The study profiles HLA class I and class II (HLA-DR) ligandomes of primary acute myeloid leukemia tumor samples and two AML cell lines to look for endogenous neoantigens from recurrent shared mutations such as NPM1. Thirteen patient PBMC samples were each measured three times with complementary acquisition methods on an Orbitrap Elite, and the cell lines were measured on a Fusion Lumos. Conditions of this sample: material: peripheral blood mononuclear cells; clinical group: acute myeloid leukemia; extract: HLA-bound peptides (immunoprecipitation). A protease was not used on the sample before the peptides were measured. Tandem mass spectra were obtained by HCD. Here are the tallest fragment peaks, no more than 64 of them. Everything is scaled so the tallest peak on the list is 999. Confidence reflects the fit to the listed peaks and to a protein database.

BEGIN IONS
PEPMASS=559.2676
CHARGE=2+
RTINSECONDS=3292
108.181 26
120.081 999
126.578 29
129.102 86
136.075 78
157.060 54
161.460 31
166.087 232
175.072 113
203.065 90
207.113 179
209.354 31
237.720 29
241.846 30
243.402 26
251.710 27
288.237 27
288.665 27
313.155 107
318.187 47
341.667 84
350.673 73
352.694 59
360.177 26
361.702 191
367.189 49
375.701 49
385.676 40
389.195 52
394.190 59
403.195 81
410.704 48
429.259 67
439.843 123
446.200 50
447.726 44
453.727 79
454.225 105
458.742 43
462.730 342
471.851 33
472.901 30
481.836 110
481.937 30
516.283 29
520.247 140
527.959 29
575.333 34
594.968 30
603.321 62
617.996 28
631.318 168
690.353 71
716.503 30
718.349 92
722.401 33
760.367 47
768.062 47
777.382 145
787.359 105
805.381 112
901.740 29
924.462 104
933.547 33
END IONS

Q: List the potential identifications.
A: SDSRGKSSFF
Probability: 0.99

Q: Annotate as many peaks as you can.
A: 120.081 [imm(F)]; 166.087 [y1]; 175.072 [a2]; 203.065 [b2]; 313.155 [y2]; 350.673 [b7-H2O²⁺]; 394.190 [b8-H2O²⁺]; 403.195 [b8²⁺]; 429.259 [internal-SRGK]; 446.200 [b4]; 603.321 [a6]; 631.318 [b6]; 690.353 [a7]; 718.349 [b7]; 777.382 [a8]; 805.381 [b8]

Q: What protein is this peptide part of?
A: ATP-dependent RNA helicase DDX3X (DDX3X, O00571), residues 76 to 85.

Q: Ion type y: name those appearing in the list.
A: y1 and y2.

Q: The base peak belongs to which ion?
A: m/z 120.081 is labelled imm(F), which refers to the immonium ion of phenylalanine.

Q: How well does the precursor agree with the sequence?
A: With a calculated m/z of 559.2673, the error comes to +0.6 ppm.